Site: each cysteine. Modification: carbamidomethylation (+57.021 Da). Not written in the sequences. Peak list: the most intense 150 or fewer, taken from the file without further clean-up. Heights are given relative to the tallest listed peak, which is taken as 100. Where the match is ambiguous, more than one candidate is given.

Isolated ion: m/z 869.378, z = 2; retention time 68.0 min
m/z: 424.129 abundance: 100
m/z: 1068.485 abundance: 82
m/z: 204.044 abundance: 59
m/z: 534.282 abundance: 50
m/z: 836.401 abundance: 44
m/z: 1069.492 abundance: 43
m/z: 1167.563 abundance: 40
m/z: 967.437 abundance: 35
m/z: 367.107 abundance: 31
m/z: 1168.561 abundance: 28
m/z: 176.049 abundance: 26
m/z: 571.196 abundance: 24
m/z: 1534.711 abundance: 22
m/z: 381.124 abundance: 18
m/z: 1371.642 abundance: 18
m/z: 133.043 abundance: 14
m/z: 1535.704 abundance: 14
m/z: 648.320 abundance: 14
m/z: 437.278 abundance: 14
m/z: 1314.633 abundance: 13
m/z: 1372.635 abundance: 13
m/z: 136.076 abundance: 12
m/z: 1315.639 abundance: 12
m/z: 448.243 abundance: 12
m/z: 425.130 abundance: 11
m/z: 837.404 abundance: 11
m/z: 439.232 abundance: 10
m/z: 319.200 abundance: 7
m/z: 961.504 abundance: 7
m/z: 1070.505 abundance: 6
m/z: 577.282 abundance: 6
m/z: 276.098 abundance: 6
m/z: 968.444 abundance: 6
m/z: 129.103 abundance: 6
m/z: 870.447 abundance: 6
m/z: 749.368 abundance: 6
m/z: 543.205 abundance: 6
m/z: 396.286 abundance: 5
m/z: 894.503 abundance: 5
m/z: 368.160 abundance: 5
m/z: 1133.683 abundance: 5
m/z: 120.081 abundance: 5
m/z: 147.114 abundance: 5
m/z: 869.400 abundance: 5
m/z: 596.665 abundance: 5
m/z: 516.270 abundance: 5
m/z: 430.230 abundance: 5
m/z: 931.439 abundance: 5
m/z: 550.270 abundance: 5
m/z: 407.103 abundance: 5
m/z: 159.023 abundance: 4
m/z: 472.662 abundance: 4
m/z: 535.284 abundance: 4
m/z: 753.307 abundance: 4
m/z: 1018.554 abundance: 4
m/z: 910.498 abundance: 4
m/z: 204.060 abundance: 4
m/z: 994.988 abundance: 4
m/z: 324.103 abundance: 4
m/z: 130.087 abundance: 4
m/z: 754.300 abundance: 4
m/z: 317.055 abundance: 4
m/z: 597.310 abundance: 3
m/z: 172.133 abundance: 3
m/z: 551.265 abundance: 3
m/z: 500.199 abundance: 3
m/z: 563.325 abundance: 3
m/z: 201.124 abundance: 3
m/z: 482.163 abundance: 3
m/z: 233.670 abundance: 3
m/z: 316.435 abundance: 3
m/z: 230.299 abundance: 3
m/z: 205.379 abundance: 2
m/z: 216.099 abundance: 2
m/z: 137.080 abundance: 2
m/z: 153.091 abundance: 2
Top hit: [Carbamyl]-CYGFVTMSTAEEATK
Confidence: near certain, 99%
Competing matches: none
Formula: C73H112N18O27S2
Matched intensity: 76%
Source protein: Scaffold attachment factor B1 (SAFB, Q15424)
Location: 448-462
Organism: Homo sapiens
Measured neutral mass: 1736.741 Da
Residues whose order the peaks leave open: A13-T14
Fragment annotation:
| m/z | ion |
|---|---|
| 120.081 | Imm-F |
| 129.103 | y1-H2O |
| 130.087 | y1-NH3 |
| 133.043 | Imm-C(cam) |
| 136.076 | Imm-Y |
| 137.080 | Imm-Y M+1 |
| 147.114 | y1 |
| 176.049 | a1 |
| 201.124 | internal-VT |
| 204.044 | b1 |
| 319.200 | y3 |
| 367.107 | b2 |
| 368.160 | internal-YGF |
| 424.129 | b3 |
| 425.130 | b3 M+1 |
| 430.230 | y4-H2O |
| 448.243 | y4 |
| 543.205 | a4 |
| 571.196 | b4 |
| 577.282 | y5 |
| 648.320 | y6 |
| 749.368 | y7 |
| 753.307 | b6-H2O |
| 836.401 | y8 |
| 837.404 | y8 M+1 |
| 967.437 | y9 |
| 968.444 | y9 M+1 |
| 1068.485 | y10 |
| 1069.492 | y10 M+1 |
| 1167.563 | y11 |
| 1168.561 | y11 M+1 |
| 1314.633 | y12 |
| 1315.639 | y12 M+1 |
| 1371.642 | y13 |
| 1372.635 | y13 M+1 |
| 1534.711 | y14 |
| 1535.704 | y14 M+1 |

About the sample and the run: The origin of the sample is Homo sapiens. Recorded for this sample: strain: U2OS; treatment: untreated; time: 0 h; extract: His10-SUMO-2 conjugate purification (denaturing). Peptides were produced with trypsin as the protease. Fragmentation = HCD.